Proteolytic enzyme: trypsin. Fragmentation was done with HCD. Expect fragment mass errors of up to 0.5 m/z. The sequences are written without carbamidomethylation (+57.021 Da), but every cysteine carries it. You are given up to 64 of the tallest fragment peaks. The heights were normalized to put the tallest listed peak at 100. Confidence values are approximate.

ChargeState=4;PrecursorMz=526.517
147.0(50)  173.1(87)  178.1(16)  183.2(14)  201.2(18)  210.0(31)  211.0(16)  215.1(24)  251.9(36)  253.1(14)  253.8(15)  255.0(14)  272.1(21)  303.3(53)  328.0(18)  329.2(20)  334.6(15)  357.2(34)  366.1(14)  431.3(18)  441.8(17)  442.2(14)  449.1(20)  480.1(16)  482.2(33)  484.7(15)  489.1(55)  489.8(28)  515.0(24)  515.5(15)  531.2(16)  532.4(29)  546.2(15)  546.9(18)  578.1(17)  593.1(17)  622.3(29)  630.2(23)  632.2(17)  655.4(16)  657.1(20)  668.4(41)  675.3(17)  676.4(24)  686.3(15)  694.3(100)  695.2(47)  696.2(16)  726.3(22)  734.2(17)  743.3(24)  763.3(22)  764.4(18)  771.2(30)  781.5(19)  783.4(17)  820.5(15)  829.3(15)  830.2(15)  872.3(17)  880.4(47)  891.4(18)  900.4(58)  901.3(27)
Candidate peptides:
1. AGNREENEILPPDHLN[Deamidated]GVK, probability 98%
Chemical formula: C89H143N27O32; Monoisotopic mass: 2102.0392 Da; Bonds covered: 10 of 18; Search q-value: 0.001; Stretches of unproven order: A1-E6, L15-N16, G17-V18
Ion assignments: 147.0 (y1), 303.3 (y3), 531.2 (y5), 668.4 (y6), 783.4 (y7), 880.4 (y8), 489.1 (y9++), 329.2 (b6++), 771.2 (b7), 900.4 (b8), 215.1 (a3), 901.3 (b8 M+1)